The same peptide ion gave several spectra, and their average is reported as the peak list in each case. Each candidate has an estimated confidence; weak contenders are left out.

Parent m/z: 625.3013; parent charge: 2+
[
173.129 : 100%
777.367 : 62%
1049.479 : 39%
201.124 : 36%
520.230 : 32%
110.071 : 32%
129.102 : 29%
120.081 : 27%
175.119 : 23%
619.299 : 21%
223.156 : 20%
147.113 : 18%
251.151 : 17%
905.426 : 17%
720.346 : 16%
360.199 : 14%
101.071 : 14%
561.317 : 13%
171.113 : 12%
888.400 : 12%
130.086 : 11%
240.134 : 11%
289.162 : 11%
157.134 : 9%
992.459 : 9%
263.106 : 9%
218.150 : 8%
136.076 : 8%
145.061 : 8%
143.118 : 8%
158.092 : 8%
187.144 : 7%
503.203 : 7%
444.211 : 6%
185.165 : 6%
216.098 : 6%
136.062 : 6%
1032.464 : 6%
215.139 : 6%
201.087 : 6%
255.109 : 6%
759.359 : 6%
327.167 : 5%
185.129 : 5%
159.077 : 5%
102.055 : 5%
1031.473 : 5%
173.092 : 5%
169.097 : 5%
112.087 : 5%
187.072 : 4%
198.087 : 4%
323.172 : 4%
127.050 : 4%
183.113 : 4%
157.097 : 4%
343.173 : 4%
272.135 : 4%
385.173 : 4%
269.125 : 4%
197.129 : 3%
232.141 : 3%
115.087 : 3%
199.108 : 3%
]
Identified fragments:
immonium Q: 101.071
immonium R-NH3: 112.087
GS-H2O internal: 127.050
LG-CO internal: 143.118
GS internal: 145.061
y1-NH3: 158.092
GT internal: 159.077
LG internal: 171.113
a2: 173.129
y1: 175.119
b2-H2O: 183.113
SQ-H2O internal: 198.087
b2: 201.124
SQ internal: 216.098
y2: 232.141
b3-H2O: 240.134
y3-NH3: 272.135
y3: 289.162
b4-H2O: 327.167
y4-NH3: 343.173
y4: 360.199
y9-H2O++: 444.211
y5-NH3: 503.203
y5: 520.230
y6: 619.299
y7: 720.346
y8-H2O: 759.359
y8: 777.367
y9-NH3: 888.400
y9: 905.426
y10: 992.459
y11-H2O: 1031.473
y11-H2O 13C: 1032.464
y11: 1049.479
Possible sequences: {"SLGSQGTVC[+57.0215]AGGR": "very high, 99%"}
Molecular formula: C48H84N18O19S | Monoisotopic mass: 1248.5881 Da | Intensity explained: 64% | Protein match: Histidine--tRNA ligase (hisS, P60906) | Residues: 275-287 | Protein's organism: Escherichia coli

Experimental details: The sample was taken from Escherichia coli. Frag. method: HCD.